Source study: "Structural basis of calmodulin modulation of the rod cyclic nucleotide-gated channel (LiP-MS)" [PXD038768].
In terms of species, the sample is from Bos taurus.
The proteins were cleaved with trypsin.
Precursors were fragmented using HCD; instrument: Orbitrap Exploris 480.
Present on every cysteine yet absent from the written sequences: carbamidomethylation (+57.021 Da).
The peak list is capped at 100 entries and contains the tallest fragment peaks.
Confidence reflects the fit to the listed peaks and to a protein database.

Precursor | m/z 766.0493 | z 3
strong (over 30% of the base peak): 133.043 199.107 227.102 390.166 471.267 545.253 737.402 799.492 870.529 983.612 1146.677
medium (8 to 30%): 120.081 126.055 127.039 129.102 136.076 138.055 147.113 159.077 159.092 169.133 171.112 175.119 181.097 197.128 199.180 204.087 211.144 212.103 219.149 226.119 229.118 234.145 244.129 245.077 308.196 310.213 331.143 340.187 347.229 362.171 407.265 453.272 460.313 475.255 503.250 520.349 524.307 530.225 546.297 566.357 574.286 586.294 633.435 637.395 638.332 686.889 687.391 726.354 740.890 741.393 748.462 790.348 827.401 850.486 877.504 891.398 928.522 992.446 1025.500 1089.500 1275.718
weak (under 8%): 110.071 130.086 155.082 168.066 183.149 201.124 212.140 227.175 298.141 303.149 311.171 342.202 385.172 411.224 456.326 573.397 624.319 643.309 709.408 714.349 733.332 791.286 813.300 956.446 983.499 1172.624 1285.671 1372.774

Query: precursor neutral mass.
With 1.00728 as the proton mass, (m/z − 1.00728) × 3 = 2295.126 Da.

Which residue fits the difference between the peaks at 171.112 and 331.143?
For a gap of 160.031, the match is cysteine (C) with carbamidomethylation, with residue mass 160.031.

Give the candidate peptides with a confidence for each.
1) IGCPPLVLLDEPTTGM[Oxidation]DPQAR (99%)

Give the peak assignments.
175.119 [y1], 471.267 [y4], 586.294 [y5], 733.332 [y6], 790.348 [y7], 891.398 [y8], 992.446 [y9], 1089.500 [y10], 545.253 [y10^2+], 983.499 [y18^2+], 171.112 [b2], 331.143 [b3], 638.332 [b6], 737.402 [b7], 850.486 [b8], 726.354 [y7-CH4SO], 827.401 [y8-CH4SO], 1025.500 [y10-CH4SO], 303.149 [a3], 709.408 [a7], 308.196 [int(PPL)], 310.213 [int(PLV)], 342.202 [int(LLD)], 407.265 [int(PPLV)], 520.349 [int(PPLVL)], 633.435 [int(PPLVLL)], 133.043 [Imm-C(cam)]

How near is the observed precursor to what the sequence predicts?
+0.9 ppm, based on a calculated m/z of 766.0486.

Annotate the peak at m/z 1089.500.
m/z 1089.500 represents y10, namely the last 10 residues (PTTGMDPQAR), charge 1+.

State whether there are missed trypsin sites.
No missed cleavages.